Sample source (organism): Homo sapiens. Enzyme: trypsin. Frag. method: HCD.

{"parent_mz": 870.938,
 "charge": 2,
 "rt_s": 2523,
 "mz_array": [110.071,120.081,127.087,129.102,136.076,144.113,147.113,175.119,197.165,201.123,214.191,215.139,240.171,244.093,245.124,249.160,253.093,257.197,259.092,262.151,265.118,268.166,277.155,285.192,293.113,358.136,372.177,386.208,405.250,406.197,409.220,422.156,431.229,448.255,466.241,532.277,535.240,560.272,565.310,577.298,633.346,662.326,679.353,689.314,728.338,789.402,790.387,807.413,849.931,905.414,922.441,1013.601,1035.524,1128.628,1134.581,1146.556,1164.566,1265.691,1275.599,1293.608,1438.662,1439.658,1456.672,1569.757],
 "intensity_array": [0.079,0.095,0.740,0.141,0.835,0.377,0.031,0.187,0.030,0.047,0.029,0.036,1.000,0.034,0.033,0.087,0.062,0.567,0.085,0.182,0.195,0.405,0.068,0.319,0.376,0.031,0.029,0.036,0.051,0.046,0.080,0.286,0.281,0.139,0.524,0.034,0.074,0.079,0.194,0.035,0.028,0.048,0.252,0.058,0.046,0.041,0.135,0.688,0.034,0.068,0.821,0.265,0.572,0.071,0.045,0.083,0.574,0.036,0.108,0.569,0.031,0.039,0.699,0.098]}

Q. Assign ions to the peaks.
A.
120.081	Imm-F
136.076	Imm-Y
144.113	a1
175.119	y1
244.093	int. DQ
245.124	y2-NH3
249.160	int. LY-CO
257.197	a2
259.092	int. EE
262.151	y2
265.118	int. YE-CO
268.166	b2-NH3
277.155	int. LY
285.192	b2
293.113	int. YE
358.136	int. DQN
372.177	int. EEI
406.197	int. LYE
409.220	y3
422.156	int. YEE
431.229	b3-NH3
448.255	b3
466.241	y4
535.240	int. LYEE
560.272	b4-NH3
565.310	y5
577.298	b4
662.326	y6-NH3
679.353	y6
689.314	b5-NH3
789.402	y7-H2O
790.387	y7-NH3
807.413	y7
905.414	y8-NH3
922.441	y8
1035.524	y9
1146.556	y10-H2O
1164.566	y10
1293.608	y11
1438.662	y12-H2O
1439.658	y12-H2O+i
1456.672	y12
1569.757	y13

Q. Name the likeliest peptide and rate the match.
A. [Carbamyl]-KLYEEIDQNVGFSR - high, 99%

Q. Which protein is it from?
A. Steroid 17-alpha-hydroxylase/17,20 lyase (CYP17A1, P05093), residues 327 to 340.

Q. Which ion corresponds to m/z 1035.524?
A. It is y9 at m/z 1035.524: the last 9 residues (IDQNVGFSR), charge 1+.